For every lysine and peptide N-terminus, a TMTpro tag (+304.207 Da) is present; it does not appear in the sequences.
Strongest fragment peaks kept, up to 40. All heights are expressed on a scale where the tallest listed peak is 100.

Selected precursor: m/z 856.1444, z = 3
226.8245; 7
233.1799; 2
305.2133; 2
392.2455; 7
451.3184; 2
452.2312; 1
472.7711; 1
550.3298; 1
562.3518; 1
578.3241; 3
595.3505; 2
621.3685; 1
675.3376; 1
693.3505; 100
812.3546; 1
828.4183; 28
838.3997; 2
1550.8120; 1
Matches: {"ASVIDTATN(deam)AAPGTILEANK": 0.20, "SIDTAAAYKNEEGVGK via the M+1 peak": 0.15, "ASVIDTATNAAPGTILEAN(deam)K": 0.05}
Assignments (top candidate):
226.8245; 7 (n/a)
233.1799; 2 (n/a)
305.2133; 2 (intact tag)
392.2455; 7 (n/a)
451.3184; 2 (y1+)
452.2312; 1 (n/a)
472.7711; 1 (n/a)
550.3298; 1 (n/a)
562.3518; 1 (b3+)
578.3241; 3 (n/a)
595.3505; 2 (n/a)
621.3685; 1 (n/a)
675.3376; 1 (n/a)
693.3505; 100 (n/a)
812.3546; 1 (n/a)
828.4183; 28 (n/a)
838.3997; 2 (n/a)
1550.8120; 1 (n/a)

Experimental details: Digestion was done with trypsin. Mass spectrometer used: Orbitrap Fusion Lumos.